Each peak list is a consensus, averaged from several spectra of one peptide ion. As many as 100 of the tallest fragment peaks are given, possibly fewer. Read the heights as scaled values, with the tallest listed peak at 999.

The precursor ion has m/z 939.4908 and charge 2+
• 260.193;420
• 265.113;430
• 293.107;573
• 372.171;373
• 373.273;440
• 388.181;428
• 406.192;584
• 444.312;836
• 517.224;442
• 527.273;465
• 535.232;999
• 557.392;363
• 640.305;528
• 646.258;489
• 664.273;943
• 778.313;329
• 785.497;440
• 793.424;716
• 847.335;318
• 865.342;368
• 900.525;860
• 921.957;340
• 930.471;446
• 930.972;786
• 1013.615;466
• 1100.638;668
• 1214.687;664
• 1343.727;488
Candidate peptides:
#1 EYLEENSLDDLIALLK: 99%
Modifications: none; Formula: C84H136N18O30; Intensity explained: 91%; Residues the ladder does not order: E1-Y2, D10-L11, L15-K16
Assigned peaks:
ion	m/z
y2+	260.193
y3+	373.273
y4+	444.312
y5+	557.392
y7+	785.497
y8+	900.525
y9+	1013.615
y10+	1100.638
y11+	1214.687
y12+	1343.727
y14++	793.424
b2+	293.107
b3+	406.192
b4+	535.232
b5+	664.273
b6+	778.313
b7+	865.342
b3-H2O+	388.181
b4-H2O+	517.224
b5-H2O+	646.258
b7-H2O+	847.335
a2+	265.113
parent-H2O++	930.471
parent-NH3++	930.972
internal LEE	372.171

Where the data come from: The analysed material came from Zea mays. Fragmentation was carried out by CID.